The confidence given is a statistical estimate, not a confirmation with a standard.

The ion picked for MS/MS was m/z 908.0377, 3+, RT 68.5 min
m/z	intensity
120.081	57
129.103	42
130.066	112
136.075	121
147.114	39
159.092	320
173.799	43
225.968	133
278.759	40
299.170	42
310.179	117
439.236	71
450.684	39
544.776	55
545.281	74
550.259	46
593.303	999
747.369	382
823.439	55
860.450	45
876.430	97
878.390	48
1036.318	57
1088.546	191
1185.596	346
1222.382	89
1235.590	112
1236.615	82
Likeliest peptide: EDWDEDMDGEWEPPMIPNPEYK
Reliability: 90%
Lower-ranked matches: none found
Molecular formula: C120H164N26O43S2
Cleavage: one end was not made by the enzyme
Order taken from the database: E1-D8, G9-E10, W11-E12, P14-M15, P17-E20
Labelled peaks: y1-H2O at 129.103, imm. Y at 136.075, y1 at 147.114, imm. W at 159.092, y2 at 310.179, internal PPMI at 439.236, y9++ at 544.776, y9++ iso1 at 545.281, y10++ at 593.303, y6 at 747.369, y7 at 860.450, b8 at 1036.318, y9 at 1088.546, y10 at 1185.596, b10 at 1222.382

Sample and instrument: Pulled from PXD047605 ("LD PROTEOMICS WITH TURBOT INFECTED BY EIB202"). The origin of the sample is Scophthalmus maximus. Sample details: material: liver lipid droplets; time: 48 hours post-injection; treatment: PBS injection (control). Enzyme used for proteolysis: trypsin. Acquisition: HCD on Q Exactive HF.